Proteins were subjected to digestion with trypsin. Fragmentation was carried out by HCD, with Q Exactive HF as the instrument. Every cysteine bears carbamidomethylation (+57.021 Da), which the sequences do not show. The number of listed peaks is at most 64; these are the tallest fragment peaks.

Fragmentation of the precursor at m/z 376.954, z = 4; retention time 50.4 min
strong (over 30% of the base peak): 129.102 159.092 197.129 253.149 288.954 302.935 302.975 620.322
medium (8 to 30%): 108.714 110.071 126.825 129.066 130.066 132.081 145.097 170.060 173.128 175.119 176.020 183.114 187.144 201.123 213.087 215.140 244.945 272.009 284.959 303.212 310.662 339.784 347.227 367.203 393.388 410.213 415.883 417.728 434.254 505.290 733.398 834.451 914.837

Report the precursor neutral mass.
1503.787 Da, found by subtracting 1.00728 from the m/z and multiplying the difference by 4.

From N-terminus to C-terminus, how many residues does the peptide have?
Residue count: 12.

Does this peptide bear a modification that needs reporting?
No, nothing to report.

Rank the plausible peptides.
#1 ELWNKTIDAMKR, 99%

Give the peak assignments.
175.119,y1
303.212,y2
434.254,y3
505.290,y4
253.149,y4(2+)
620.322,y5
310.662,y5(2+)
733.398,y6
367.203,y6(2+)
834.451,y7
417.728,y7(2+)
215.140,a2
159.092,immonium W

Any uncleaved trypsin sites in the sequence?
2, after K5 and K11.

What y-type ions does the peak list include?
y1, y2, y3, y4, y5, y6 and y7.

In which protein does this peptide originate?
Probable ribosome biogenesis protein RLP24 (RSL24D1, Q9UHA3), residues 84 to 95.

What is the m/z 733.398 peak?
The ion at m/z 733.398 is y6, corresponding to the last 6 residues (IDAMKR), charge 1+.